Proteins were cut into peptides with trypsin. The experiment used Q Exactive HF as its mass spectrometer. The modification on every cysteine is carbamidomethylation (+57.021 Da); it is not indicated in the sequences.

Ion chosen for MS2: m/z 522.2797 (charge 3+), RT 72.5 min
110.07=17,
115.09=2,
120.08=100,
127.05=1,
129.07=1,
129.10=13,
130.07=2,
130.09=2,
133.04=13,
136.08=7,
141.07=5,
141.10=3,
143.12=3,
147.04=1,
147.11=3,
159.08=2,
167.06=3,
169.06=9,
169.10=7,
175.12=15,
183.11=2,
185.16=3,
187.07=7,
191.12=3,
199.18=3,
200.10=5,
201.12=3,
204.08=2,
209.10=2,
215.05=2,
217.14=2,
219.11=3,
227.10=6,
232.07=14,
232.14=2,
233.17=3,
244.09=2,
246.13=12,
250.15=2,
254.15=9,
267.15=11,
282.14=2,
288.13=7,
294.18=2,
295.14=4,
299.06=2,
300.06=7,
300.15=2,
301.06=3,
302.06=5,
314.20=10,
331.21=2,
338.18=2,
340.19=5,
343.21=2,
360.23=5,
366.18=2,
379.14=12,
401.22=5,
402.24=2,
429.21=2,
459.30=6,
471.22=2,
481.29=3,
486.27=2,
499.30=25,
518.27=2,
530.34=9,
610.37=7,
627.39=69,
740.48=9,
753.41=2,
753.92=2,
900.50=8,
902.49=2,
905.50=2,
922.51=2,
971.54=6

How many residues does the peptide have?
The peptide has 14 residues.

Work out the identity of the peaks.
147.11: y1; 360.23: y3; 459.30: y4; 530.34: y5; 627.39: y6; 314.20: y6++; 740.48: y7; 900.50: y8; 971.54: y9; 486.27: y9++; 187.07: b2; 300.15: b3; 129.10: y1-H2O; 130.09: y1-NH3; 343.21: y3-NH3; 610.37: y6-NH3; 169.06: b2-H2O; 282.14: b3-H2O; 429.21: b4-H2O; 159.08: a2; 141.10: internal PA-CO; 169.10: internal PA; 191.12: internal FA-CO; 204.08: internal AC-CO; 219.11: internal FA; 232.07: internal AC; 267.15: internal FF-CO; 295.14: internal FF; 366.18: internal FFA; 379.14: internal FAC; 481.29: internal PAVGR; 120.08: imm(F); 133.04: imm(C(cam))

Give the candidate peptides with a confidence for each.
EGLFFACLPAVGRK (very high)